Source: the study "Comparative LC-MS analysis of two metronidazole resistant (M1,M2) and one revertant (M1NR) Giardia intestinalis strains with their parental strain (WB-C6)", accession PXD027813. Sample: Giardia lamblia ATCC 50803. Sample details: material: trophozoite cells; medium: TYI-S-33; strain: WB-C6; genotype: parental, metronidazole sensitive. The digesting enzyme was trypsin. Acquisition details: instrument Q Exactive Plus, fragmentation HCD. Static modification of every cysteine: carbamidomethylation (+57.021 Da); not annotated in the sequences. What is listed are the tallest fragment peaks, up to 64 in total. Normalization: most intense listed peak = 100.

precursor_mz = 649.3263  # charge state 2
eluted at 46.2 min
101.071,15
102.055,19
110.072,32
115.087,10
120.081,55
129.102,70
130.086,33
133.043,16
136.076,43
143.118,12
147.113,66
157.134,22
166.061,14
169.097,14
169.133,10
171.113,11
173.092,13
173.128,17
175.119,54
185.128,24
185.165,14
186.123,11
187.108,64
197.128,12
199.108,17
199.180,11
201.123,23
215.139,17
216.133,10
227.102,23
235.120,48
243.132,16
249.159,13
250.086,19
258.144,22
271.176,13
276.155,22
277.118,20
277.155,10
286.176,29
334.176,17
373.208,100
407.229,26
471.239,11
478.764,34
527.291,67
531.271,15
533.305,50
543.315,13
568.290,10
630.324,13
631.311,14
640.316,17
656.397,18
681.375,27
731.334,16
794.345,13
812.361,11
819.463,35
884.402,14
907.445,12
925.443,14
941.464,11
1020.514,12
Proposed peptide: EDPHYLGIPEK (confidence 99%)
Molecular formula: C59H88N14O19 | Error: +2.3 ppm | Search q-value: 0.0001 | Protein's organism: Giardia intestinalis | Neutral mass: 1296.638 Da | Stretches of unproven order: E1-D2
Fragment matches: 102.055 (a1) | 110.072 (imm H) | 129.102 (y1-H2O) | 130.086 (y1-NH3) | 136.076 (imm Y) | 147.113 (y1) | 258.144 (y2-H2O) | 276.155 (y2) | 334.176 (internal YLG) | 373.208 (y3) | 478.764 (y8^2) | 527.291 (y9^2) | 543.315 (y5) | 568.290 (internal PHYLG) | 640.316 (precursor-H2O^2) | 656.397 (y6) | 681.375 (internal PHYLGI) | 794.345 (b7-H2O) | 812.361 (b7) | 819.463 (y7) | 925.443 (b8)